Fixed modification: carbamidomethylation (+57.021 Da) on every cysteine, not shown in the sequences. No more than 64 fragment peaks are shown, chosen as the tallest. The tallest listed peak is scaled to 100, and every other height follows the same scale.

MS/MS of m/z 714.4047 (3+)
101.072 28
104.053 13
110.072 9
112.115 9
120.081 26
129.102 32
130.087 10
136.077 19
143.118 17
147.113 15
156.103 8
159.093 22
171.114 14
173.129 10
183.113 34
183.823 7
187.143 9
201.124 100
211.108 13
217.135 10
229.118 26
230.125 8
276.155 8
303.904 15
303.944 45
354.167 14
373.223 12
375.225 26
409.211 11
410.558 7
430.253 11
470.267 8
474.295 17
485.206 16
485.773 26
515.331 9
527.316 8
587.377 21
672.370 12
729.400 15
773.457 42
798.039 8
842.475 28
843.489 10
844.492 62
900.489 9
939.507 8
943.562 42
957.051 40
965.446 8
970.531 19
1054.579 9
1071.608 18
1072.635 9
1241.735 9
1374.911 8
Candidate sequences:
1) EVPFKGLEGLQVAWLVVEK (0.99)
Modified residues: none; Calculated monoisotopic mass: 2140.1932 Da; Intensity explained: 62%; Backbone bonds with an ion: 11 of 18; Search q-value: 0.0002; Protein match: Mitogen-activated protein kinase kinase kinase 20 (Map3k20, Q9ESL4); Location: 203-221
Identified fragments:
201.124: a(2)
844.492: y(7)
773.457: y(6)
943.562: y(8)
957.051: y(17)^2
129.102: y(1)-H2O
101.072: imm(Q)
229.118: b(2)
375.225: y(3)
120.081: imm(F)
159.093: imm(W)
587.377: y(5)
1071.608: y(9)
474.295: y(4)
143.118: GL-CO internal
147.113: y(1)
171.114: GL internal
211.108: b(2)-H2O
373.223: PFK internal
672.370: PFKGLE internal
130.087: y(1)-NH3
900.489: b(8)
1241.735: y(11)
1054.579: y(9)-NH3
939.507: b(9)-H2O
276.155: y(2)
527.316: y(9)-H2O^2

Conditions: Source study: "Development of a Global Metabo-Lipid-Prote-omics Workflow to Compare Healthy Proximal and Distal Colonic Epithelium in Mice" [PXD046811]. Sample: Mus musculus. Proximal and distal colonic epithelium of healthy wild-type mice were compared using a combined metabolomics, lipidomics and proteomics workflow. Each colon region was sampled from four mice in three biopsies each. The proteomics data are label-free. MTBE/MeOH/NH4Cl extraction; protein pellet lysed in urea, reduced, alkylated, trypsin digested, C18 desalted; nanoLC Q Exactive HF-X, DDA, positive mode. Sample details: genotype: wild type; health: healthy. The digestion used trypsin. Acquired on Q Exactive HF-X with HCD.